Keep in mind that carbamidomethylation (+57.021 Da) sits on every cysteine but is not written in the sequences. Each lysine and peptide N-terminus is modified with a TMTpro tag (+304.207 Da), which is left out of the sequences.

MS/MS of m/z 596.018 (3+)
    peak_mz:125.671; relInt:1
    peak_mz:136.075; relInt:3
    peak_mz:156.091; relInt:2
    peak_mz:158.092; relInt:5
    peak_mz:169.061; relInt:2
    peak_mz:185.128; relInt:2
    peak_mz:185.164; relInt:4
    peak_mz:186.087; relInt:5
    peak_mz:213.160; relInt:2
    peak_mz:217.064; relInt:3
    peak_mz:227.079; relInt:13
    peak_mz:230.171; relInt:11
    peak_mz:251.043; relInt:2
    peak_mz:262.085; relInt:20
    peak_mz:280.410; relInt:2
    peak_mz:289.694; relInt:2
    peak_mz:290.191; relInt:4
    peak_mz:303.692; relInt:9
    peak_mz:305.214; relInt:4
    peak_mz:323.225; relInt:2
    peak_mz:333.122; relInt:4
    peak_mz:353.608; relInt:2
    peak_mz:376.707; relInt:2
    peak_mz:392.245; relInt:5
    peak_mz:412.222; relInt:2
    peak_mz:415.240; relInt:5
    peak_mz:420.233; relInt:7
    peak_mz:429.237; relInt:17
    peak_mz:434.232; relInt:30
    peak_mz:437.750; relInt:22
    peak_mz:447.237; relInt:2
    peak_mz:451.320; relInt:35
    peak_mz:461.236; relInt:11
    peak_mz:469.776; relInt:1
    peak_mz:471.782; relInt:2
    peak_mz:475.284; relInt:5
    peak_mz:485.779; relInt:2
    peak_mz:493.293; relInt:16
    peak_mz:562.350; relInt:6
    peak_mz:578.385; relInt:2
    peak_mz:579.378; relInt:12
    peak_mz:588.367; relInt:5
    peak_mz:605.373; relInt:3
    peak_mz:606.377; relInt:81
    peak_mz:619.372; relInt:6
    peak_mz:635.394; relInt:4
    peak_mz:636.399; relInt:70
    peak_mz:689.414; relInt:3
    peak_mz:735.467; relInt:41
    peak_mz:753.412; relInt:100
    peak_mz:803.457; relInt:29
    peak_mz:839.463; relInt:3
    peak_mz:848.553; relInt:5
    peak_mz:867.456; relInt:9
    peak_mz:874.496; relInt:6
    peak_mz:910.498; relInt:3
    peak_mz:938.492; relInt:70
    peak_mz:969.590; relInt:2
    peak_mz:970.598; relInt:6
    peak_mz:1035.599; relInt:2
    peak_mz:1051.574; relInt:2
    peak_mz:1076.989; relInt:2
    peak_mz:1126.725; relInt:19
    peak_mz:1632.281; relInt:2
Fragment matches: 451.320 (y(1) +K) | 579.378 (y(2) +Q) | 290.191 (y(2)++) | 636.399 (y(3) +G) | 735.467 (y(4) +V) | 848.553 (y(5) +L) | 392.245 (b(1) +S) | 493.293 (b(2) +T) | 606.377 (b(3) +L) | 753.412 (b(4) +M(+15.99)) | 867.456 (b(5) +N) | 938.492 (b(6) +A) | 1051.574 (b(7) +L) | 562.350 (y(2)-NH3) | 619.372 (y(3)-NH3) | 475.284 (b(2)-H2O) | 588.367 (b(3)-H2O) | 689.414 (b(4)-CH4SO) | 803.457 (b(5)-CH4SO) | 874.496 (b(6)-CH4SO) | 578.385 (a(3)) | 839.463 (a(5)) | 910.498 (a(6)) | 158.092 (int(NA-CO)) | 185.128 (int(AL)) | 185.164 (int(LV-CO)) | 186.087 (int(NA)) | 213.160 (int(LV)) | 262.085 (int(M(+15.99)N)) | 333.122 (int(M(+15.99)NA)) | 305.214 (intact tag)
Candidate: STLM(+15.99)NALVGQK
Confidence: firm
Mods: oxidation on M4; Molecular formula: C65[13C]14H138N16[15N]4O23S; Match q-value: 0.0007; Observed mass: 1785.032 Da; Stretches of unproven order: none

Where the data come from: The protease here was trypsin. Mass spectrometer: Orbitrap Exploris 480. Peaks come from MaxQuant's processed lists, in which most multiply charged fragments are given as 1+.